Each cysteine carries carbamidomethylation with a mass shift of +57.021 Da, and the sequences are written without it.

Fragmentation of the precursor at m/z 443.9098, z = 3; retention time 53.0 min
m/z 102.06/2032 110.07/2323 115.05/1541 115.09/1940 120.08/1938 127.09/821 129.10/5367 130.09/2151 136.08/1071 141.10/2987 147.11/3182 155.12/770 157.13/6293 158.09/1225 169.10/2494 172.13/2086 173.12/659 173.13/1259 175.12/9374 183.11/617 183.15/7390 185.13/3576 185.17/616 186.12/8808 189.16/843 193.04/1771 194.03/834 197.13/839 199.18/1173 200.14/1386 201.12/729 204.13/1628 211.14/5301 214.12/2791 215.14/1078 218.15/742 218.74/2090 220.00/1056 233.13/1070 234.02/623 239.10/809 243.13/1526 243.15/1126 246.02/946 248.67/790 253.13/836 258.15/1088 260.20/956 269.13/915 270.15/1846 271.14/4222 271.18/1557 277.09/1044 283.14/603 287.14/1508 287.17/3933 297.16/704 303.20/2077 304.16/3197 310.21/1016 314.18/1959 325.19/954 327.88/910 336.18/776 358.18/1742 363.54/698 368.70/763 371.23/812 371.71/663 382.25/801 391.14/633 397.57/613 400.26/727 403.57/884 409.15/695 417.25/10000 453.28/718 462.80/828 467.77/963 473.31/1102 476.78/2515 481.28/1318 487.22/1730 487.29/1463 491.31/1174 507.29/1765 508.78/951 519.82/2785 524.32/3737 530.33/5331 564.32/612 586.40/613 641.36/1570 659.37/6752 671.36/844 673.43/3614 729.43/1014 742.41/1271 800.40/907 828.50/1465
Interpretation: AK(gg)PLM(ox)ELIER
How sure: 0.90
Mods: a diglycine remnant of ubiquitin on K2 and oxidation on M5 | Molecular formula: C57H100N16O18S | Calculated monoisotopic mass: 1328.7122 Da | Explained intensity: 31% | Stretches of unproven order: A1-K2, P3-L4
Marked peaks: [(417.25, "y3"), (175.12, "y1"), (659.37, "y5"), (530.33, "y4"), (524.32, "b4"), (304.16, "y2"), (476.78, "y8-CH4SO^2+"), (102.06, "imm(E)"), (314.18, "b2"), (507.29, "b4-NH3"), (358.18, "int(PLM(ox))"), (487.22, "int(PLM(ox)E)"), (641.36, "y5-H2O"), (287.14, "y2-NH3"), (742.41, "y6-CH4SO"), (158.09, "y1-NH3"), (508.78, "y8^2+"), (800.40, "b6"), (671.36, "b5"), (336.18, "b5^2+"), (453.28, "int(K(gg)PL)"), (297.16, "b2-NH3")]

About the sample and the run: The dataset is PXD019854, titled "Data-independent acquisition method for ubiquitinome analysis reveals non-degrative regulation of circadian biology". Taxonomy: Homo sapiens. The sample: strain: U2OS; material: cells; treatment: MG132 (proteasome inhibitor); dose: 10 µM; time: 4 h; medium: DMEM with 10% fetal bovine serum; extract: diGly (K-ε-GG) antibody enrichment; fraction: pool P2. The sample was digested using trypsin. Spectra were acquired by HCD fragmentation; the instrument was Q Exactive.